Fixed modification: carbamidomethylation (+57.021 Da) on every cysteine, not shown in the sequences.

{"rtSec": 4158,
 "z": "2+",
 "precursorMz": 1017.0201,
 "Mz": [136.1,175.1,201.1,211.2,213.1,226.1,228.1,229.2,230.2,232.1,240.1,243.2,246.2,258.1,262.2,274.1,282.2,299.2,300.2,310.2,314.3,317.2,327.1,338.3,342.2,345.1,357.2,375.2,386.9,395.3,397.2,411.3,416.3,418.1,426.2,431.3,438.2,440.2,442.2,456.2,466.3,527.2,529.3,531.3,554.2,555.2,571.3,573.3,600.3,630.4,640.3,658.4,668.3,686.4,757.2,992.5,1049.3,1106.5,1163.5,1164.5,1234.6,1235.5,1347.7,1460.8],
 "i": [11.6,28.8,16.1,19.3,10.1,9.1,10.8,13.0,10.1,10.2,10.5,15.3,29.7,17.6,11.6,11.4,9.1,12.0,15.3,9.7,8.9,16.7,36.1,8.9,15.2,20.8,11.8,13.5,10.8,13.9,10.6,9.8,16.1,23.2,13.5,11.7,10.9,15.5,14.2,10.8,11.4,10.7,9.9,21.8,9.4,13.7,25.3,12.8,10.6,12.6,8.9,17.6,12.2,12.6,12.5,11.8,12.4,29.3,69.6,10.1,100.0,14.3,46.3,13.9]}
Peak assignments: 175.1 y1; 262.2 y2; 375.2 y3; 571.3 y5; 658.4 y6; 992.5 y9; 1106.5 y11; 1163.5 y12; 1234.6 y13; 1347.7 y14; 1460.8 y15; 232.1 b3; 345.1 b4; 573.3 b6; 686.4 b7; 357.2 y3-H2O; 327.1 b4-H2O; 426.2 b5-H2O; 555.2 b6-H2O; 668.3 b7-H2O; 317.2 a4; 416.3 a5; 1164.5 y12 isotope; 1235.5 y13 isotope
Sequences that fit:
#1 SGSIVELIAGGGSSCSPVLSR 0.99
Formula: C84H145N25O31S
Theoretical neutral mass: 2032.0259 Da
Mass error: -0.1 ppm
Protein match: Huntingtin (HTT, P42858)
Taxon: Homo sapiens
Measured neutral mass: 2032.026 Da
Residues the ladder does not order: S1-S3, V5-E6, S13-C15, P17-V18

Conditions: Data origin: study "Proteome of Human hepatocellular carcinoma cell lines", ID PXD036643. Taxonomy: Homo sapiens. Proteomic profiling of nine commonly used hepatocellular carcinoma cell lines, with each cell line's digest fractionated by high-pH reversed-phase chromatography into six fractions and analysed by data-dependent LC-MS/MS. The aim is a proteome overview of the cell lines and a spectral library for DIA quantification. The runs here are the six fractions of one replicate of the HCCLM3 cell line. Conditions of this sample: run type: fraction series; strain: HCCLM3; material: cultured cells; health: hepatocellular carcinoma; medium: DMEM with 10% fetal bovine serum; extract: whole-cell lysate tryptic peptides, high-pH reversed-phase fractionated; fraction: 1. The proteins underwent trypsin digestion. MS instrument: Q Exactive HF | fragmentation: HCD. Fragment masses are of low resolution, good to about 0.5 m/z.